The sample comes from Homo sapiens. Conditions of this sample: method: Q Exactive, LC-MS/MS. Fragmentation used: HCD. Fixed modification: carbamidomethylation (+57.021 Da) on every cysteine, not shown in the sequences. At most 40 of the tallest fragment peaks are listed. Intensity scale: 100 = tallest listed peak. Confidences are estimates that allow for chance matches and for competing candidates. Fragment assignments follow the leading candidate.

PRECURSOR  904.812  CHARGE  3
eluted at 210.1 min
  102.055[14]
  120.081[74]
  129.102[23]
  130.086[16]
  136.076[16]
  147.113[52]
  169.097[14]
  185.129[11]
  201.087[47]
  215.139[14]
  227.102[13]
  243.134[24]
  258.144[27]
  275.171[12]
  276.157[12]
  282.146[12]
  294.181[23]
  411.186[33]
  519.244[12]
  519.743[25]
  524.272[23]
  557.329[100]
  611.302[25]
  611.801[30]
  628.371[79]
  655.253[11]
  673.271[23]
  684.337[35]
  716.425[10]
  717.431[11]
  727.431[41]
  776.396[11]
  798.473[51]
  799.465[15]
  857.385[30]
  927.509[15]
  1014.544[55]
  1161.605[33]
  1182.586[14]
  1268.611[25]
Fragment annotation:
m/z 147.113: y1 +K
m/z 276.157: y2 +E
m/z 557.329: y5 +PAI
m/z 628.371: y6 +A
m/z 727.431: y7 +V
m/z 798.473: y8 +A
m/z 927.509: y9 +E
m/z 1014.544: y10 +S
m/z 1161.605: y11 +F
m/z 185.129: b2 +LA
m/z 857.385: b8
m/z 129.102: y1-18
m/z 130.086: y1-17
m/z 258.144: y2-18
m/z 169.097: int(AP)
m/z 201.087: int(EA)
m/z 215.139: int(LT)
m/z 227.102: int(PE)
m/z 243.134: int(IE)
m/z 102.055: imm E
m/z 120.081: imm F
Top hit: LAPESEETPLTAAQLFSEAVAPAIEK (prob. 90%)
Chemical formula: C121H194N28O42
Theoretical neutral mass: 2711.3905 Da
Intensity explained: 67%
Bonds covered: 11 of 25
Residues the ladder does not order: L1-A2, P3-T8, P9-L15, P22-I24